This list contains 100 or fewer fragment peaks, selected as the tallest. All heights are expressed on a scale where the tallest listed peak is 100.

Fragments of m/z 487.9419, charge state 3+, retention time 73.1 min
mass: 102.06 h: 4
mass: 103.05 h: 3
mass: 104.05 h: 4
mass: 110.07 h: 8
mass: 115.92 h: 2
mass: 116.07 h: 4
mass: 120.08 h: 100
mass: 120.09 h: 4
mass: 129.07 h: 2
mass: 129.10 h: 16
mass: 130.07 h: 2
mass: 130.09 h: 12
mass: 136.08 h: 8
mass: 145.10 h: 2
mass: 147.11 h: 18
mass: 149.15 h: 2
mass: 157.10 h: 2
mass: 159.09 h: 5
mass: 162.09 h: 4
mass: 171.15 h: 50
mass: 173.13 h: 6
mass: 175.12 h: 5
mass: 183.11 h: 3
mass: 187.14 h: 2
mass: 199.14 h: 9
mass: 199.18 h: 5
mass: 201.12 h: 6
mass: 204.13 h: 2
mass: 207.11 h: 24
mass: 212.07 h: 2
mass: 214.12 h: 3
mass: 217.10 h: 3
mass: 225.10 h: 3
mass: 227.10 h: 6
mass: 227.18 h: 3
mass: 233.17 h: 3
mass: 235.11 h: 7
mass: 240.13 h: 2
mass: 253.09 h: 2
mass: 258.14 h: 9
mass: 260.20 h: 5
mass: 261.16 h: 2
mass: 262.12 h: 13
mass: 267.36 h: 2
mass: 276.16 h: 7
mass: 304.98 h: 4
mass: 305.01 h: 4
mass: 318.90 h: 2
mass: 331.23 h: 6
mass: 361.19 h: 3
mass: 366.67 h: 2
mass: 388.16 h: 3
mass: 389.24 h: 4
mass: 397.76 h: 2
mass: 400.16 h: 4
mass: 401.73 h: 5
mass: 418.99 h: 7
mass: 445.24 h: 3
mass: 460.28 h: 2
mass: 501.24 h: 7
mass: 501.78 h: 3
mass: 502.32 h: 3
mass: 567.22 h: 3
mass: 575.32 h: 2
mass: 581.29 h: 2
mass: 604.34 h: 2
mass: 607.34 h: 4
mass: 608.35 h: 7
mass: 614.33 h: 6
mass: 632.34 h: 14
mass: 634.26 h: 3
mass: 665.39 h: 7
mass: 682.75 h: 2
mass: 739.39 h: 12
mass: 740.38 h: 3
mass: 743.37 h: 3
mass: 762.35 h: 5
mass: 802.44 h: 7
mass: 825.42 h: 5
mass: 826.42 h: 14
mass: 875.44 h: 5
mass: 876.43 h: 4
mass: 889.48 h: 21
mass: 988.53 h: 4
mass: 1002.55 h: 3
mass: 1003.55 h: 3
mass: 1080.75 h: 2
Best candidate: VVGGFISHYLLEK, probability 99%
Formula: C70H108N16O18; Calculated mass: 1460.8028 Da; Mass error: +0.8 ppm; Explained intensity: 63%; Cleavages seen: 10 of 12; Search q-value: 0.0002
Peaks accounted for: 147.11 (y1), 276.16 (y2), 389.24 (y3), 502.32 (y4), 665.39 (y5), 802.44 (y6), 401.73 (y6^2), 889.48 (y7), 445.24 (y7^2), 1002.55 (y8), 501.78 (y8^2), 575.32 (y9^2), 632.34 (y11^2), 199.14 (b2), 129.10 (y1-18), 130.09 (y1-17), 258.14 (y2-18), 171.15 (a2), 157.10 (internal VG), 173.13 (internal IS-28), 183.11 (internal IS-18), 199.18 (internal LL-28), 201.12 (internal IS), 214.12 (internal VGG), 225.10 (internal SH), 227.18 (internal LL), 233.17 (internal FI-28), 261.16 (internal FI), 262.12 (internal GGF), 388.16 (internal SHY), 501.24 (internal ISHY), 102.06 (E immonium), 110.07 (H immonium), 120.08 (F immonium), 136.08 (Y immonium), 1003.55 (y8+i)

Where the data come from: Proteins were proteolysed with trypsin. Peptides were fragmented with HCD and the spectra were recorded on Q Exactive HF-X.